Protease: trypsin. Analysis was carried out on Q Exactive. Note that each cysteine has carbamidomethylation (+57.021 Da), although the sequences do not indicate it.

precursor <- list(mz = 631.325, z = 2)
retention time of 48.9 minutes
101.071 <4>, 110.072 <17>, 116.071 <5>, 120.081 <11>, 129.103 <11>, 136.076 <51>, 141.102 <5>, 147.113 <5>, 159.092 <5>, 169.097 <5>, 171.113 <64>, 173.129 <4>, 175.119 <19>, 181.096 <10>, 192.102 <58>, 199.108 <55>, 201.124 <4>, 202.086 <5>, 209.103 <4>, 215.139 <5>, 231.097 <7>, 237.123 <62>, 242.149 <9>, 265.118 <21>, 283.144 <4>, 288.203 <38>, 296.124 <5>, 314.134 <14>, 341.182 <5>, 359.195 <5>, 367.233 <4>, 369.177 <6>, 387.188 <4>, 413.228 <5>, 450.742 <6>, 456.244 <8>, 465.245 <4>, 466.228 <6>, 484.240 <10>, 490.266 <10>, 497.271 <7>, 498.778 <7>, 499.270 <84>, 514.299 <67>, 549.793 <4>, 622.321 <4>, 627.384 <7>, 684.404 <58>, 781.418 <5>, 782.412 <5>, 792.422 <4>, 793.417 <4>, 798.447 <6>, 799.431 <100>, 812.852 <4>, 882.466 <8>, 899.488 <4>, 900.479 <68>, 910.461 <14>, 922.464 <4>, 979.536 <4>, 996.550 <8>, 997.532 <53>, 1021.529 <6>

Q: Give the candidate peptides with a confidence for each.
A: YTPTN(+0.98)GIPELR
ID confidence: almost certain, 99%

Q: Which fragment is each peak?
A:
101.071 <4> [?], 110.072 <17> [?], 116.071 <5> [?], 120.081 <11> [?], 129.103 <11> [?], 136.076 <51> [Imm-Y], 141.102 <5> [?], 147.113 <5> [?], 159.092 <5> [?], 169.097 <5> [?], 171.113 <64> [internal GI], 173.129 <4> [?], 175.119 <19> [y1+], 181.096 <10> [internal TP-H2O], 192.102 <58> [?], 199.108 <55> [internal TP], 201.124 <4> [?], 202.086 <5> [?], 209.103 <4> [?], 215.139 <5> [?], 231.097 <7> [?], 237.123 <62> [a2+], 242.149 <9> [?], 265.118 <21> [b2+], 283.144 <4> [?], 288.203 <38> [y2+], 296.124 <5> [internal PTN(+0.98)-H2O], 314.134 <14> [internal PTN(+0.98)], 341.182 <5> [?], 359.195 <5> [?], 367.233 <4> [?], 369.177 <6> [?], 387.188 <4> [internal TN(+0.98)GI], 413.228 <5> [?], 450.742 <6> [y8++], 456.244 <8> [?], 465.245 <4> [?], 466.228 <6> [?], 484.240 <10> [internal PTN(+0.98)GI], 490.266 <10> [y9-H2O++], 497.271 <7> [y4-NH3+], 498.778 <7> [?], 499.270 <84> [y9++], 514.299 <67> [y4+], 549.793 <4> [y10++], 622.321 <4> [precursor-H2O++], 627.384 <7> [y5+], 684.404 <58> [y6+], 781.418 <5> [y7-H2O+], 782.412 <5> [?], 792.422 <4> [?], 793.417 <4> [?], 798.447 <6> [?], 799.431 <100> [y7+], 812.852 <4> [?], 882.466 <8> [y8-H2O+], 899.488 <4> [?], 900.479 <68> [y8+], 910.461 <14> [?], 922.464 <4> [?], 979.536 <4> [?], 996.550 <8> [?], 997.532 <53> [y9+], 1021.529 <6> [?]

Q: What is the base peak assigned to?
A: The signal at m/z 799.431 corresponds to y7+, namely the last 7 residues (NGIPELR), charge 1+.

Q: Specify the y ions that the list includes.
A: y1, y2, y4, y5, y6, y7, y8, y9 and y10.

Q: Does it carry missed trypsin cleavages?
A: Missed sites: 0.